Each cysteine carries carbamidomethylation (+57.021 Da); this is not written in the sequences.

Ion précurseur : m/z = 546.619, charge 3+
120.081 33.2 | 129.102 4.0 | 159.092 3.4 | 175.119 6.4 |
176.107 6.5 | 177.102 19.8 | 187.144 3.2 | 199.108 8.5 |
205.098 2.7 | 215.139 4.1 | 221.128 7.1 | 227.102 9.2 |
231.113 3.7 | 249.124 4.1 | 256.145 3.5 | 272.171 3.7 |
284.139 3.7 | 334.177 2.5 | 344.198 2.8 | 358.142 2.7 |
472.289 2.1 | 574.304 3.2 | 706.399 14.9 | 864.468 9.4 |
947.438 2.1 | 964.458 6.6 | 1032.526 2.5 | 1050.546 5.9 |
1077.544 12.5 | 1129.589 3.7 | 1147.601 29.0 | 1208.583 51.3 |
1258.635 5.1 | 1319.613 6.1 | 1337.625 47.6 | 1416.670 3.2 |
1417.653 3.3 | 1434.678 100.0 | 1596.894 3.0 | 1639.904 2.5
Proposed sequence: FTIEPWGTPHSLPR (near certain, 99%)
Formula: C77H112N20O20; Share of listed intensity explained: 31%; Backbone bonds with an ion: 8 of 13; Taxon: Nematostella vectensis; Observed mass: 1636.835 Da
Annotation: 120.081 [Imm-F], 1147.601 [y10], 706.399 [y6], 864.468 [y8], 221.128 [a2], 175.119 [y1], 1050.546 [y9], 1258.635 [y11-H2O], 249.124 [b2], 272.171 [y2], 231.113 [b2-H2O], 1129.589 [y10-H2O], 159.092 [Imm-W], 574.304 [y10²⁺], 344.198 [b3-H2O], 472.289 [y4]

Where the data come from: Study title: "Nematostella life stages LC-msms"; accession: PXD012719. Sample from Nematostella vectensis. Peptides were produced with trypsin as the protease. Measurements were performed with Q Exactive as the instrument. Fragments with a clear isotope pattern were recalculated as singly charged ions.